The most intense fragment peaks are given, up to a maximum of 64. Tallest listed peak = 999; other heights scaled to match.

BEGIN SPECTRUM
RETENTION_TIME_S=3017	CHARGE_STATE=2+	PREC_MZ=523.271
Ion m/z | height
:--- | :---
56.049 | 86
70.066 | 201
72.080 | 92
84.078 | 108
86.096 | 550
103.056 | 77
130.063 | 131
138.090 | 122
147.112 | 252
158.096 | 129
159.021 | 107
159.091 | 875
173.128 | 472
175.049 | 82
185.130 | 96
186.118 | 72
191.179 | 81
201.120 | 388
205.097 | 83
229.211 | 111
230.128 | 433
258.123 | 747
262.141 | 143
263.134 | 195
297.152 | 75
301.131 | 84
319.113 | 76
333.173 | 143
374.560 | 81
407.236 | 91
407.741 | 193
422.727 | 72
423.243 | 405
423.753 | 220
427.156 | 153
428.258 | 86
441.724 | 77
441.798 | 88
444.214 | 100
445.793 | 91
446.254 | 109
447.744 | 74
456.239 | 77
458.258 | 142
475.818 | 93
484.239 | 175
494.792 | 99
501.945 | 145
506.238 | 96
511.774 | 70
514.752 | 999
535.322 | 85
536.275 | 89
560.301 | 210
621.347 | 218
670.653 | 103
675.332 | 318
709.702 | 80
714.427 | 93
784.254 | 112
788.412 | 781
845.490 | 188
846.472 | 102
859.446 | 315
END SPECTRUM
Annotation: 147.11: y1 +K, 262.14: y2 +D, 333.17: y3 +A, 446.25: y4 +L, 560.30: y5 +N, 675.33: y6 +D, 788.41: y7 +I, 859.45: y8 +A, 258.12: b2 +WA, 428.26: y4-H2O, 230.13: a2, 514.75: precursor-NH3^2, 86.10: immonium L/I, 159.09: immonium W
Best hit: WAIDNLADK
Estimated probability: 0.99
Modified residues: none
Intensity explained: 48%
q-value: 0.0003
Protein: UspA domain-containing protein (L484_023651, W9RS34)
Position in protein: 23-31
Precursor neutral mass: 1044.527 Da

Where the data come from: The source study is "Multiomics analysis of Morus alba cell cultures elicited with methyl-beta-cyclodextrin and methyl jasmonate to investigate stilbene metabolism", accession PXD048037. This sample is of Morus alba origin. Sample details: material: suspension culture cells; extract: total protein, phenol extraction, tryptic digest. The protein sample was treated with trypsin for digestion. Acquired on 6550 iFunnel Q-TOF LC/MS with CID.